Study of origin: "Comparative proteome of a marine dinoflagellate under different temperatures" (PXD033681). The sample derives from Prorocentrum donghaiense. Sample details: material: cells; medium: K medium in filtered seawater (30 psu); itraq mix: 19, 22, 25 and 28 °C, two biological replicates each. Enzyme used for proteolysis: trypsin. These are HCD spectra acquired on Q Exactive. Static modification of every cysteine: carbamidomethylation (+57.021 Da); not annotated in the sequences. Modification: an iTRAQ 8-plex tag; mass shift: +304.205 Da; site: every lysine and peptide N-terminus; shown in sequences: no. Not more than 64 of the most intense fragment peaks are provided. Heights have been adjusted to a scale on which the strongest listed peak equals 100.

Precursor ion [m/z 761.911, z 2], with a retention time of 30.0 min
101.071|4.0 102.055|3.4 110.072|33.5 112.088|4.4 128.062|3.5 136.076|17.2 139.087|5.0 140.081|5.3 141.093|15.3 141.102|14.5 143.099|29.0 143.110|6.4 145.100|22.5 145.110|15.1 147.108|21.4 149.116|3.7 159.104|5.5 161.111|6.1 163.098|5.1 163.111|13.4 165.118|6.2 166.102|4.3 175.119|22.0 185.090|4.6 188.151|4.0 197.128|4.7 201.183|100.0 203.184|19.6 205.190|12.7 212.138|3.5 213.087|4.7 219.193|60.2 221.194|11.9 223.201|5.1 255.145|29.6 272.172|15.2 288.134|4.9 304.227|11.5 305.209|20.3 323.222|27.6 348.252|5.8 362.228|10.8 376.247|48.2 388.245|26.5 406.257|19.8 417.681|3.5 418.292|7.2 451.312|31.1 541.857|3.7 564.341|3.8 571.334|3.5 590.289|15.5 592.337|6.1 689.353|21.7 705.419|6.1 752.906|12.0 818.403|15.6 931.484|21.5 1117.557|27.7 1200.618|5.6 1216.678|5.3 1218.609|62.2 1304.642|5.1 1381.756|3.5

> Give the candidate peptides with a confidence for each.
TWIEVSGSSPR
Reliability: 99%
Other contenders: none close

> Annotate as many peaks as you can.
175.119 = y1+ +R, 272.172 = y2+ +P, 590.289 = y6+, 689.353 = y7+ +V, 818.403 = y8+ +E, 931.484 = y9+ +I, 1117.557 = y10+ +W, 406.257 = b1+ +T, 592.337 = b2+ +W, 705.419 = b3+ +I, 255.145 = y2-NH3+, 564.341 = a2+, 752.906 = precursor-H2O++, 102.055 = imm E, 112.088 = imm R-NH3, 305.209 = whole tag

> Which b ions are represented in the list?
b1, b2 and b3.